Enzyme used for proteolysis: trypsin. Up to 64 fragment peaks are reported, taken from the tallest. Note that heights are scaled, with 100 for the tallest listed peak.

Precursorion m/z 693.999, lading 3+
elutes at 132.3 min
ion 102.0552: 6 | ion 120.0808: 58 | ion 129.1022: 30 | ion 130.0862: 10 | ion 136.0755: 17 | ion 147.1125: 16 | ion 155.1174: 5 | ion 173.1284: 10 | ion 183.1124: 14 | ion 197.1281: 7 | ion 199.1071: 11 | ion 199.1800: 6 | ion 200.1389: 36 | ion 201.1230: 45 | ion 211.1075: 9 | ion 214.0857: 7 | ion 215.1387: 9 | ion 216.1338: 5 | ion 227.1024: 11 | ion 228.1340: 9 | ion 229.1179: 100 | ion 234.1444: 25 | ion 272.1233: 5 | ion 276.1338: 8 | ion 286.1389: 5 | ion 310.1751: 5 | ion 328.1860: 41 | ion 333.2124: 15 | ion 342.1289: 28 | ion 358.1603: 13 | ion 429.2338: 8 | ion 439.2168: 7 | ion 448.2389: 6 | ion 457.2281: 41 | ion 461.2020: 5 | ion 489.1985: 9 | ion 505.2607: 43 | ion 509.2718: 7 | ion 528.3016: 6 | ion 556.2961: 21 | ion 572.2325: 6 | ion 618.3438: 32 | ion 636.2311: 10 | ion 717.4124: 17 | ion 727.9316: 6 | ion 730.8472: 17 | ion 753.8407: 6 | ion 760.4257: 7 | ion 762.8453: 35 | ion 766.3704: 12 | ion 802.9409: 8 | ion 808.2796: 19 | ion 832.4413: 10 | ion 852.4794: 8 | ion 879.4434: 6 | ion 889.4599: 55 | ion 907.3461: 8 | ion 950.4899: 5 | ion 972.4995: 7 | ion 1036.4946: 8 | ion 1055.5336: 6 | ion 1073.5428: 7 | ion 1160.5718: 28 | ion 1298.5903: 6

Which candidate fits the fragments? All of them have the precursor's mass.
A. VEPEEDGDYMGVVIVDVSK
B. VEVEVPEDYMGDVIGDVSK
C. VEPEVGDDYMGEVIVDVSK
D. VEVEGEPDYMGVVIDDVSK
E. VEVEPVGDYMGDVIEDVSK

Final answer: B, VEVEVPEDYMGDVIGDVSK.

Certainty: firm, 99%
Matched peaks: y1 +K at 147.11, y2 +S at 234.14, y3 +V at 333.21, y4 +D at 448.24, y5 +G at 505.26, y6 +I at 618.34, y7 +V at 717.41, y8 +D at 832.44, y9 +G at 889.46, y12 +DYM at 1298.59, y14(2+) +PE at 762.85, b2 +VE at 229.12, b3 +V at 328.19, b4 +E at 457.23, b5 +V at 556.30, y1-H2O at 129.10, y1-NH3 at 130.09, y2-H2O at 216.13, y14-H2O(2+) at 753.84, b2-H2O at 211.11, b3-H2O at 310.18, b4-H2O at 439.22, a2 at 201.12, a4 at 429.23, a5 at 528.30, int VP at 197.13, int PE-CO at 199.11, int PE at 227.10, int GDV at 272.12, int IGD at 286.14, int PED at 342.13, int EVE at 358.16, int PEDYM at 636.23, immonium E at 102.06, immonium Y at 136.08